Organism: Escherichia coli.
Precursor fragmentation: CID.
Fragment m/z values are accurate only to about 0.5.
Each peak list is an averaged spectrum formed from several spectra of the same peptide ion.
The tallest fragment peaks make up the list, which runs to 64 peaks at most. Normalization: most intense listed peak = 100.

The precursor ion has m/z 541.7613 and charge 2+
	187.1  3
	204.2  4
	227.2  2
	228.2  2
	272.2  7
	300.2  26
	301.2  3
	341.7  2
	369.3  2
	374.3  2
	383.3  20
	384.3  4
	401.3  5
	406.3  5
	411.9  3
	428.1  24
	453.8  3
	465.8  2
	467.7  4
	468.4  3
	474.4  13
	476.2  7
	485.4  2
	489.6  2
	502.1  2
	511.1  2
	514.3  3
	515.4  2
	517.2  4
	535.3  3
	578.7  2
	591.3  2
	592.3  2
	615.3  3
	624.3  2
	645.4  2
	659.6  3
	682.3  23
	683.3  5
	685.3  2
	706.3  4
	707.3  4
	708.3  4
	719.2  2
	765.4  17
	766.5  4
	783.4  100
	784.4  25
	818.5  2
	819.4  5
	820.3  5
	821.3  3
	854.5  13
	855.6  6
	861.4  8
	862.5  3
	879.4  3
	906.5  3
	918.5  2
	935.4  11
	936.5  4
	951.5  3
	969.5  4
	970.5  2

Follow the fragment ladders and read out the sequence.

Taking the precursor at m/z 541.7613 with its charge of 2+, we get a neutral mass of 1081.508 Da.

y ions, from the C-terminus, starting at water plus a proton (19.018):
y2 204.2: +185.2 = perhaps A + N, or G + K/Q (order unknown)
y4 406.3: +202.1 = perhaps A + M, or C + V, or D + S, or T + T (order unknown)
y5 535.3: +129.0 = E
y6 682.3: +147.0 = F
y7 783.4: +101.1 = T
y8 969.5: +186.1 = W
The last y ion falls 113.0 short of MH+, which corresponds to L/I

We read the b series from the N-terminus, starting from a proton (1.007):
b2 300.2: +299.2 = perhaps L/I + W (order unknown)
b3 401.3: +101.1 = T
b(n) 879.4: +478.1 = a gap, not read here
b(n) 936.5: +57.1 = G
Interval from the last b ion to the full peptide (MH+ less H2O): 128.0 = K/Q

Combined: LWTFE<gap 202.1>G(K/Q). These steps give only the mass of each gap. Mass does not tell L from I, so L stands for either.

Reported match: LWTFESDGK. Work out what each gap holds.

202.1 Da is SD, whose residues add up to 202.059.
The whole peptide comes to 1081.508 Da, against 1081.508 measured.

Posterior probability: 0.99
Identified fragments:
187.1	y2-NH3
204.2	y2
272.2	a2
300.2	b2
341.7	y6^2
383.3	b3-H2O
401.3	b3
406.3	y4
485.4	y8^2
517.2	y5-H2O
535.3	y5
682.3	y6
683.3	y6 iso1
765.4	y7-H2O
766.5	y7-H2O iso1
783.4	y7
784.4	y7 iso1
861.4	b7-H2O
862.5	b7-H2O iso1
879.4	b7
918.5	b8-H2O
936.5	b8
951.5	y8-H2O
969.5	y8
970.5	y8 iso1